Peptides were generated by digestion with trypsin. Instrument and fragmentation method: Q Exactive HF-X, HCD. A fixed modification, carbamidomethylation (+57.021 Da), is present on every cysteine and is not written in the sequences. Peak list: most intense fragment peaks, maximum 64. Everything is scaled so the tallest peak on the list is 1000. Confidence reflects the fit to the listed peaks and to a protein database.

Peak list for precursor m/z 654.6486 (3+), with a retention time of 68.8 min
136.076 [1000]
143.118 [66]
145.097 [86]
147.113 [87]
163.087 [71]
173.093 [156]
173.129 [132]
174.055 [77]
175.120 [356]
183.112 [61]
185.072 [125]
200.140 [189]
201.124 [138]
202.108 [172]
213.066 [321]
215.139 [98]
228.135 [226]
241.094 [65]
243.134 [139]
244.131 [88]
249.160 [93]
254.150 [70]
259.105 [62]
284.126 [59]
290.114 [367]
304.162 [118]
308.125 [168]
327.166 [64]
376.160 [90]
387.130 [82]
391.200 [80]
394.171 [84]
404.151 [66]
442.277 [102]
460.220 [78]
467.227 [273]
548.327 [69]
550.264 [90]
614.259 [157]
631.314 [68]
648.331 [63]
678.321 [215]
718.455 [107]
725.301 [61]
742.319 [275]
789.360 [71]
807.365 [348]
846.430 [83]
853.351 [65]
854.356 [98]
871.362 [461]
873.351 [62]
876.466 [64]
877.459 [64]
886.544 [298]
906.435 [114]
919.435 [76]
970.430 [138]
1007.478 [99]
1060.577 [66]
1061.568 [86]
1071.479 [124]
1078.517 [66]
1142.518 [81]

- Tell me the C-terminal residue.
  Arginine (R)

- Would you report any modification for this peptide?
  Yes, this peptide carries oxidation on M14.

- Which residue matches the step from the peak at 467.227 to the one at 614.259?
  Subtraction gives 147.032, which matches the residue mass of methionine (M) with oxidation (147.035).

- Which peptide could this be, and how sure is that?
    GSYLNITAATVEQM(ox)YER	near certain, 99%

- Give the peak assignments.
  136.076 [imm(Y)], 145.097 [TA-CO internal], 173.093 [TA internal], 173.129 [TV-CO internal], 175.120 [y1], 183.112 [TV-H2O internal], 200.140 [LN-CO internal], 201.124 [TV internal], 215.139 [IT internal], 228.135 [LN internal], 244.131 [TAA internal], 290.114 [b3-H2O], 304.162 [y2], 308.125 [b3], 391.200 [YLN internal], 467.227 [y3], 550.264 [y4-CH4SO], 614.259 [y4], 631.314 [b6-NH3], 648.331 [b6], 678.321 [y5-CH4SO], 725.301 [y5-NH3], 742.319 [y5], 807.365 [y6-CH4SO], 853.351 [y6-H2O], 871.362 [y6], 906.435 [y7-CH4SO], 970.430 [y7], 1007.478 [y8-CH4SO], 1071.479 [y8], 1078.517 [y9-CH4SO], 1142.518 [y9]

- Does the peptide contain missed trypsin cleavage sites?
  None were missed.

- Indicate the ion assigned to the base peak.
  The m/z 136.076 peak is imm(Y), meaning the immonium ion of tyrosine.

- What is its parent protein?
  Ribulose bisphosphate carboxylase large chain (rbcL, P24313), residues 241 to 257.